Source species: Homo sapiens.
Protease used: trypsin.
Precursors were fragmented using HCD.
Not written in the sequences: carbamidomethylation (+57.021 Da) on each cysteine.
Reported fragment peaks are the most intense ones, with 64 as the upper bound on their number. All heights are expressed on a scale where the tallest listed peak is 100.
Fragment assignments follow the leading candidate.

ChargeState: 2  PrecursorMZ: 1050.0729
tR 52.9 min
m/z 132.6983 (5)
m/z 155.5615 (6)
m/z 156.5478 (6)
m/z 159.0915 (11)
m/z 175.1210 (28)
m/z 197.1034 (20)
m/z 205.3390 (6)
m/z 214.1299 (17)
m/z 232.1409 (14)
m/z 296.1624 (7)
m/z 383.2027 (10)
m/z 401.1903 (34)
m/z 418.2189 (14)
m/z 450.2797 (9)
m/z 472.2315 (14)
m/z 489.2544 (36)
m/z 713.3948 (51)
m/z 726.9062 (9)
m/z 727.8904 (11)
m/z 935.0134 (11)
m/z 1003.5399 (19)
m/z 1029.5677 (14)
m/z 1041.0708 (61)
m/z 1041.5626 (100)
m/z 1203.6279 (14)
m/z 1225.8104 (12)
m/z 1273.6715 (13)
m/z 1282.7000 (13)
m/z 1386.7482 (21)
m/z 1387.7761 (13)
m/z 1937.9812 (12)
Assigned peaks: [(1041.5626, "precursor-NH3^2"), (1041.0708, "precursor-H2O^2"), (713.3948, "b7"), (489.2544, "y4"), (401.1903, "y3-NH3"), (175.1210, "y1"), (1386.7482, "y13"), (197.1034, "b2-NH3"), (1003.5399, "y9"), (214.1299, "b2"), (232.1409, "y2"), (472.2315, "y4-NH3"), (418.2189, "y3"), (1273.6715, "y12"), (935.0134, "y18-NH3^2"), (159.0915, "immonium W"), (383.2027, "b4-NH3")]
Assignment: GRVSIAELAQASNSLIAWGR
Reliability: 90%
Next best: none
Theoretical neutral mass: 2098.1283 Da | Precursor mass error: +1.4 ppm | Cleavages seen: 8 of 19 | From protein: DDRGK domain-containing protein 1 (DDRGK1, Q96HY6) | Position in protein: 287-306 | Species: Homo sapiens | Order not shown by the fragments: G1-R2, V3-E7, A9-A11, S12-I16